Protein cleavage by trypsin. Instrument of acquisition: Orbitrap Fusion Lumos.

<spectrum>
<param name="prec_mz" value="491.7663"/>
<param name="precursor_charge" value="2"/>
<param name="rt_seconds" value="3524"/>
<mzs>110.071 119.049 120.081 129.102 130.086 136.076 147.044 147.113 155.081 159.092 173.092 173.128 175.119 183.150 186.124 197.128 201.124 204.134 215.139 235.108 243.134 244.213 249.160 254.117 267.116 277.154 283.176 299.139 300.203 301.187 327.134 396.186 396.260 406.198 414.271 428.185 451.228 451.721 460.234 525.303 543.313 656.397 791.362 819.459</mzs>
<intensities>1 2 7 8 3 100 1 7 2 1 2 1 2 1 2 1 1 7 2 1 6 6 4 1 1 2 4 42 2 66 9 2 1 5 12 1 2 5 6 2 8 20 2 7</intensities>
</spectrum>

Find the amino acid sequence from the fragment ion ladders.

The uncharged mass of the precursor at m/z 491.7663 (2+) is 981.518 Da.

y-ion series, C-terminus onward, starting at 19.018 (water plus a proton):
y1 147.113: +128.095 = K
y2 204.134: +57.021 = G
y3 301.187: +97.053 = P
y4 414.271: +113.084 = L/I
y5 543.313: +129.042 = E
y6 656.397: +113.084 = L/I
y7 819.459: +163.062 = Y
Beyond the last y ion, up to the whole peptide (MH+): 163.07 = Y

This spectrum was matched to YYIELPGK, which has a computed mass of 981.517 Da. The mass differences alone cannot distinguish L from I.

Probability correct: 99%
Explained peaks:
mz,ion
129.102,y1-H2O
130.086,y1-NH3
136.076,imm(Y)
147.113,y1
155.081,int. PG
186.124,y2-H2O
204.134,y2
215.139,int. IE-CO
243.134,int. IE
249.160,int. YI-CO
277.154,int. YI
283.176,y3-H2O
299.139,a2
301.187,y3
327.134,b2
396.260,y4-H2O
406.198,int. YIE
414.271,y4
525.303,y5-H2O
543.313,y5
656.397,y6
819.459,y7